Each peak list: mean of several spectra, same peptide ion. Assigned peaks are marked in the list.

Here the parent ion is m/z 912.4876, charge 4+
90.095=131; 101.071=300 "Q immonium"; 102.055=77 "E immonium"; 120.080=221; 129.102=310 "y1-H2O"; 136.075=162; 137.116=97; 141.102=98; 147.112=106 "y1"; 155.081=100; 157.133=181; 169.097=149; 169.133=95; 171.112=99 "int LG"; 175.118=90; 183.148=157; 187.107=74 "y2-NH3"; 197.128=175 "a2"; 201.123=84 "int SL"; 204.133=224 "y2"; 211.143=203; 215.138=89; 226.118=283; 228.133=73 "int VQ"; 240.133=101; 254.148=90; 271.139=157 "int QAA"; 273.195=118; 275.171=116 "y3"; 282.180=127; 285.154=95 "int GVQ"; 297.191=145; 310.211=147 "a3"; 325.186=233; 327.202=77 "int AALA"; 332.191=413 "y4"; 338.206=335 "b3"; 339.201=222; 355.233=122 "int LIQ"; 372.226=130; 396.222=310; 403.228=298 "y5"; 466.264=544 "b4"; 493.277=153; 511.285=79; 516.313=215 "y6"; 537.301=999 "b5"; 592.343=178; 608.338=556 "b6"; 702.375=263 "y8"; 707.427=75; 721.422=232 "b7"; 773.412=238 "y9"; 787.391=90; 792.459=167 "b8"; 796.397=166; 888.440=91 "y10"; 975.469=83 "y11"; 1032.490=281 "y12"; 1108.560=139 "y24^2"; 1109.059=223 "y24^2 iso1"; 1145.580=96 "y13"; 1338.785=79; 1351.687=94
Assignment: Q[Gln->pyro-Glu]LIQAALALEGVQLGAALEREGSSLLGSDAGELAGAGK
How sure: almost certain
Molecular formula: C157H264N44O55; Matched intensity: 62%; Bond coverage: 19 of 37; Source protein: 4-hydroxy-tetrahydrodipicolinate reductase (dapB, P04036); Protein positions: 20-57; Residues whose order the peaks leave open: Q1-I3, L9-L14, G15-L25, G31-E32

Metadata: Derived from Escherichia coli. MS/MS fragmentation: HCD.